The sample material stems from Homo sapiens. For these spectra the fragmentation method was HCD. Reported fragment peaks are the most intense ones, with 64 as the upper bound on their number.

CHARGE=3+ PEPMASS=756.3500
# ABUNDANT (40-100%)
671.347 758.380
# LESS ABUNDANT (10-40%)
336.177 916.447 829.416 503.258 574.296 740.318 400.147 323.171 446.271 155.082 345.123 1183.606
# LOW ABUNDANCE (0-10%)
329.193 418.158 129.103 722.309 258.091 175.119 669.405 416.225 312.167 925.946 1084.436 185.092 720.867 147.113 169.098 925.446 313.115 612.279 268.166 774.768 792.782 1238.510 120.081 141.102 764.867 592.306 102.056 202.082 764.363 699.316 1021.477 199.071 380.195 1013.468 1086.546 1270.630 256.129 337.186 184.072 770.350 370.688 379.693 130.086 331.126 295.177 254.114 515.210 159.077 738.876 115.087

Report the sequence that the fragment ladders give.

The precursor, m/z 756.3500 with charge state 3+, has neutral mass 2266.028 Da.

y ions, from the C-terminus, starting at water plus a proton (19.018):
y1 175.119: +156.101 = R
y3 329.193: +154.074 = a gap consistent with G + P
y4 416.225: +87.032 = S
y5 503.258: +87.033 = S
y6 574.296: +71.038 = A
y7 671.347: +97.051 = P
y8 758.380: +87.033 = S
y9 829.416: +71.036 = A
y10 916.447: +87.031 = S
y12 1086.546: +170.099 = a gap consistent with A + V, or G + L/I
y13 1183.606: +97.060 = P
y14 1270.630: +87.024 = S
Delta (MH+ - last y): 996.41 = a gap (residues unknown)

b ladder, read from the N-terminal end, beginning with a proton (1.007):
b? 202.082: +201.075 = a gap consistent with N + S
b? 331.126: +129.044 = E
b? 418.158: +87.032 = S
b? 515.210: +97.052 = P
b? 740.318: +225.108 = a gap consistent with P + Q
b? 1084.436: +344.118 = a gap (residues unknown)
b? 1238.510: +154.074 = a gap consistent with G + P

The complement of y 1270.630 lies 257.09 from b 740.318: a gap consistent with C(+57.02) + P, or E + Q
The complement of y 1086.546 lies 57.01 from b 1238.510: G
The complement of y 916.447 lies 113.09 from b 1238.510: L/I

Sequence with mass gaps: {201.075}ESP{225.108}{257.09}SPGLSASPASS{154.074}R. L stands for leucine or isoleucine, which have the same mass.

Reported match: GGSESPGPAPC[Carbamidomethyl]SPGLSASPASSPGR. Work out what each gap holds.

201.075 = GGS (calculated 201.075)
225.108 = GPA (calculated 225.111)
257.09 = PC[Carbamidomethyl] (calculated 257.083)
154.074 = PG (calculated 154.074)
Total: 2266.028 Da calculated, 2266.028 Da from the precursor.

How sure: high, 99%
Marked peaks:
mz,ion
175.119,y1
329.193,y3
416.225,y4
503.258,y5
574.296,y6
671.347,y7
336.177,y7^2
758.380,y8
379.693,y8^2
829.416,y9
916.447,y10
1086.546,y12
1183.606,y13
592.306,y13^2
1270.630,y14
764.363,y16^2
925.446,y20^2
202.082,b3
331.126,b4
418.158,b5
515.210,b6
740.318,b9
1084.436,b12
1238.510,b14
312.167,y3-NH3
370.688,y8-H2O^2
184.072,b3-H2O
313.115,b4-H2O
400.147,b5-H2O
722.309,b9-H2O
141.102,int PA-CO
155.082,int PG
159.077,int SA
169.098,int PA
185.092,int SP
256.129,int ASP
258.091,int PC[Carbamidomethyl]
268.166,int PGL
323.171,int PGPA
345.123,int PC[Carbamidomethyl]S
612.279,int PC[Carbamidomethyl]SPGL
102.056,immonium E
764.867,y16^2+i
925.946,y20^2+i